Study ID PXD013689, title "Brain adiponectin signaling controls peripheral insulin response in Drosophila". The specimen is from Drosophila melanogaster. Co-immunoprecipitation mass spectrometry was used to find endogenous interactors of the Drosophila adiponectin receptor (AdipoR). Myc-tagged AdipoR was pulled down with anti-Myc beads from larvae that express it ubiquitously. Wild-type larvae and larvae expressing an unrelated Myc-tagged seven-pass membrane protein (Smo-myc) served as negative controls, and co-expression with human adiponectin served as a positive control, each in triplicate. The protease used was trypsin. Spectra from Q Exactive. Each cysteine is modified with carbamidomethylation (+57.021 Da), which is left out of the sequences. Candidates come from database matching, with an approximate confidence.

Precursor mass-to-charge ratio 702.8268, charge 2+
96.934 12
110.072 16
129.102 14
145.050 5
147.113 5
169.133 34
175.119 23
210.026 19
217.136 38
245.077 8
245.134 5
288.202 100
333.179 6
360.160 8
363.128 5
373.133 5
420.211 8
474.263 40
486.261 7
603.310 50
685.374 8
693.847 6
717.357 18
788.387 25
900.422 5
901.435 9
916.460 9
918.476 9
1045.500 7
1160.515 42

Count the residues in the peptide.
13 residues.

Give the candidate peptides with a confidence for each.
IMDEQANPSNSAK [secure]

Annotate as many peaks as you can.
y1-H2O = 129.10; y1 = 147.11; a2 = 217.14; b2 = 245.13; b3 = 360.16; y6 = 603.31; y7 = 717.36; y8 = 788.39; y9 = 916.46; y10 = 1045.50; y11 = 1160.52

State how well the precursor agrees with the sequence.
Calculation gives m/z 702.8248, hence an error of +2.8 ppm.

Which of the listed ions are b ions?
b2 and b3.